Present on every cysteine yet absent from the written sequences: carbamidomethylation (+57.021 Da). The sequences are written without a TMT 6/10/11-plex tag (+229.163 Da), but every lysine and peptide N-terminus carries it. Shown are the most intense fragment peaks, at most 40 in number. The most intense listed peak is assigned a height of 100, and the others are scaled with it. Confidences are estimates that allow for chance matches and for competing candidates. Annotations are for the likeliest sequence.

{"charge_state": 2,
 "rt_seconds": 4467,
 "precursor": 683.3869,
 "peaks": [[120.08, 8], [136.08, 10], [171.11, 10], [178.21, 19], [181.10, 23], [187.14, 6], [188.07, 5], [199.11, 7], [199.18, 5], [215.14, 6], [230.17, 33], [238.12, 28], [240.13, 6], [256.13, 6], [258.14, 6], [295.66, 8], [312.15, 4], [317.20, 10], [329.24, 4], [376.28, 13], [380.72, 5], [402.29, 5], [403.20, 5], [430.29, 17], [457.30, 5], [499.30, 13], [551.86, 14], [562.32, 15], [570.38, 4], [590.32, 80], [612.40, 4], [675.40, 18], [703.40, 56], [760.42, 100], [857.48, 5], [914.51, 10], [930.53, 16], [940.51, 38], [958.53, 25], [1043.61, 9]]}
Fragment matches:
- 317.20: b1 +S
- 430.29: b2 +L
- 590.32: b3 +C
- 703.40: b4 +L
- 760.42: b5 +G
- 857.48: b6 +P
- 958.53: b7 +T
- 940.51: b7-H2O
- 402.29: a2
- 562.32: a3
- 675.40: a4
- 930.53: a7
- 171.11: int(LG)
- 181.10: int(PT-H2O)
- 187.14: int(TL-CO)
- 199.11: int(PT)
- 215.14: int(TL)
- 238.12: int(GPT-H2O)
- 256.13: int(GPT)
- 136.08: immonium Y
- 230.17: tag ion
Likeliest peptide: SLCLGPTLIY
Reliability: very strong
Close rivals: none
Mods: only the fixed ones
Chemical formula: C60[13C]4H105N12[15N]O17S
Precursor error: +1.2 ppm
Backbone bonds with an ion: 7 of 9
Taxon: Mus musculus
Peptide ends: one end was not made by the enzyme
Order not fixed by the main ion series: L8-Y10

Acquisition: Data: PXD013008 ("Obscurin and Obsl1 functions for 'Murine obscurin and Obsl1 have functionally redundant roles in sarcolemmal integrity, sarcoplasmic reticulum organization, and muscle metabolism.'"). The sample derives from Mus musculus. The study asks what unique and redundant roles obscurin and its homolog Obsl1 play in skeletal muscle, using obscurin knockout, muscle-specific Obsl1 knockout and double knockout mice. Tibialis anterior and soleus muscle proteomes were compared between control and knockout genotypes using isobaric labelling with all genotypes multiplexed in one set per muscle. Sample conditions: run type: fraction series; material: soleus muscle. Digestion enzyme: trypsin. Recorded with HCD fragmentation (instrument: LTQ Orbitrap Elite).